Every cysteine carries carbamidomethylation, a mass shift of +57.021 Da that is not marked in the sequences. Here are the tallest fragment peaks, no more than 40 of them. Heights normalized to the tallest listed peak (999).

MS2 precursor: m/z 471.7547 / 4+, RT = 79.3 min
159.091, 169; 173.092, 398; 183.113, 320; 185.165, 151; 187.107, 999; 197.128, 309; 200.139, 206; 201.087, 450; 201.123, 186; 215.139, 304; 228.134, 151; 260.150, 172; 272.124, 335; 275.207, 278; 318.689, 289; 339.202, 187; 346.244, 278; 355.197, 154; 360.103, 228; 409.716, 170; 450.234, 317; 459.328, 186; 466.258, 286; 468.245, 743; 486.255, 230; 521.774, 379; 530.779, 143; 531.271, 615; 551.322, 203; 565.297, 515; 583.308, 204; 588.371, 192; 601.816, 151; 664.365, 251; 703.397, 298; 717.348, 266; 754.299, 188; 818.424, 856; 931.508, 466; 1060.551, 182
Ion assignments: y2 (275.207), y3 (346.244), y4 (459.328), y5 (588.371), y6 (703.397), y7 (818.424), y7++ (409.716), y8 (931.508), y8++ (466.258), y9 (1060.551), y9++ (530.779), y11++ (601.816), b4 (486.255), b5 (583.308), y9-H2O++ (521.774), b3-H2O (339.202), b4-H2O (468.245), b5-H2O (565.297), b6-H2O (664.365), a2 (201.123), int(AE-CO) (173.092), int(PV) (197.128), int(AK) (200.139), int(AE) (201.087), int(AAE) (272.124), int(KEP) (355.197), int(DDE) (360.103)
Potential peptides:
- EVKEPVAAEIDDELAKK | 99%
Modified residues: none
Elemental formula: C82H138N20O30
Calculated monoisotopic mass: 1882.9888 Da
Explained intensity: 67%
Protein: Trigger factor (tig, Q5LR43)
Organism: Ruegeria pomeroyi
Neutral mass: 1882.990 Da
Order not fixed by the main ion series: E1-E4

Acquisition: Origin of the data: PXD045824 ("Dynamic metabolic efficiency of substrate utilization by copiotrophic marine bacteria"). Species in the dataset: Alteromonas macleodii and Ruegeria pomeroyi DSS-3. The sample: strain: DSS-3; material: cells; medium: acetate. The peptides result from digestion with trypsin. Acquisition instrument: Orbitrap Fusion.